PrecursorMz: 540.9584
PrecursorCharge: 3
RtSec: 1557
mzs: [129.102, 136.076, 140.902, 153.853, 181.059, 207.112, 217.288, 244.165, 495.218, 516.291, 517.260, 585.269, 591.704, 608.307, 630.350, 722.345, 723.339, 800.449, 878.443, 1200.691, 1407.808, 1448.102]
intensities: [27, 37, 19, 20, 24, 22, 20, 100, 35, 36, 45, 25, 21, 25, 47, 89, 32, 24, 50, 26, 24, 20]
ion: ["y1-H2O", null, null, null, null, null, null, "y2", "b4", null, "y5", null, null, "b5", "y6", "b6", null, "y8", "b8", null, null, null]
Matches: {"HLDEINVGILGTDPK": "very high"}
Modifications: none; Monoisotopic mass: 1619.8519 Da; Mass error: +0.9 ppm; Share of listed intensity explained: 58%; Bond coverage: 8 of 14; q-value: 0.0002; Taxon: Eubacterium maltosivorans; Observed mass: 1619.853 Da

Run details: The sample material stems from Eubacterium maltosivorans. The sample: material: cells; medium: basal medium with 2.5 g/L peptone and 2.5 g/L yeast extract; time: late exponential phase. Proteins were proteolysed with trypsin. These are HCD spectra acquired on Orbitrap Exploris 480.